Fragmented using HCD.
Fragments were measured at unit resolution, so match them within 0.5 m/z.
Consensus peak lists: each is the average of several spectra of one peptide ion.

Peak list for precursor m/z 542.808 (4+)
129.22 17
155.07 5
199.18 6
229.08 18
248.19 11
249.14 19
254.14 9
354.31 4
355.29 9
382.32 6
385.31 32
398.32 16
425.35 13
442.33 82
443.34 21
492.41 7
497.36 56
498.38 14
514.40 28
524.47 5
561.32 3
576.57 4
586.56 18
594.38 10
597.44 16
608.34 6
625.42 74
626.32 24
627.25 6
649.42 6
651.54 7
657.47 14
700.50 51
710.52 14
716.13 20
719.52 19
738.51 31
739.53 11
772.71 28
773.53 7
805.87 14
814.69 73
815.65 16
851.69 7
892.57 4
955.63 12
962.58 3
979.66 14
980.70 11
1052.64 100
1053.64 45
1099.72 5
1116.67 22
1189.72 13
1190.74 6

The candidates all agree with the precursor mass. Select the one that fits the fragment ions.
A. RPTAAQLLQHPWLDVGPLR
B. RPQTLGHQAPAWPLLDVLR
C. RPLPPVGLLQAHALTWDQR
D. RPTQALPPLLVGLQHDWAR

Option A.

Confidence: 0.99
Annotated peaks:
129.22 a1
249.14 b5 2+
254.14 b2
355.29 b3
385.31 y3
398.32 a4
425.35 y4-NH3
442.33 y4
443.34 y4 isotope
497.36 b5
498.38 b5 isotope
524.47 y5-NH3
586.56 y10-H2O 2+
597.44 a6
608.34 b6-NH3
625.42 b6
626.32 b6 isotope
700.50 b12 2+
710.52 a7
716.13 y12 2+
738.51 b7
739.53 b7 isotope
772.71 y13 2+
814.69 b14 2+
851.69 b8
892.57 b16 2+
955.63 y8
962.58 b9-NH3
979.66 b9
980.70 b9 isotope
1052.64 y9
1053.64 y9 isotope
1099.72 b10-NH3
1116.67 b10
1189.72 y10
1190.74 y10 isotope